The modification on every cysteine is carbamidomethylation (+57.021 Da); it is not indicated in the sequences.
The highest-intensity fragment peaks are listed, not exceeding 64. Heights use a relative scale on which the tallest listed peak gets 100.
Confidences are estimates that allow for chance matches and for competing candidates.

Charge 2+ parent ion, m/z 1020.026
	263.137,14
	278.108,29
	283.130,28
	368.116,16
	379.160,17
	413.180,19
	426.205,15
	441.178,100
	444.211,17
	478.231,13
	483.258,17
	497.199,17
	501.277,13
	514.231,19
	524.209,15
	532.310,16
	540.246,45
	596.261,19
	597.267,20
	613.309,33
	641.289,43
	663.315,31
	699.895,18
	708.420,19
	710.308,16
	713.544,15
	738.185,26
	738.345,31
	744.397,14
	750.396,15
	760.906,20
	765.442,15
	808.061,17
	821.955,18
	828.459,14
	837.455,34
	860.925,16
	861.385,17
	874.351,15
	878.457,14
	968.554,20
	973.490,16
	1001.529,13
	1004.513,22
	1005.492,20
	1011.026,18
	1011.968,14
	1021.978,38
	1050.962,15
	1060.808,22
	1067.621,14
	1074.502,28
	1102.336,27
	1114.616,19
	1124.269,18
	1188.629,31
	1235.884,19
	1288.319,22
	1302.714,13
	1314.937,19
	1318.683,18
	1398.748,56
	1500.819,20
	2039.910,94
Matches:
* YNYVTPTSYLELISTFK [0.90]
Mods: none
Calculated mass: 2038.0299 Da
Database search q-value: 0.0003
Neutral mass: 2038.037 Da
Peak labels:
y6+	708.420
y7+	837.455
y12+	1398.748
y13++	750.396
b2+	278.108
b3+	441.178
b4+	540.246
b5+	641.289
b6+	738.345
a3+	413.180
p-H2O++	1011.026

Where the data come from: Sample: Mus musculus. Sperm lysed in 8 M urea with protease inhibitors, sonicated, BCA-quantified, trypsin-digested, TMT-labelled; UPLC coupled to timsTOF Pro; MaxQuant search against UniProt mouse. Recorded for this sample: material: sperm from caudal epididymis; time: 8 weeks old; multiplexed genotypes: Tmem232 knockout and wild type. Proteolytic enzyme: trypsin. Instrument used: timsTOF Pro. Peaks come from MaxQuant's processed lists, in which most multiply charged fragments are given as 1+.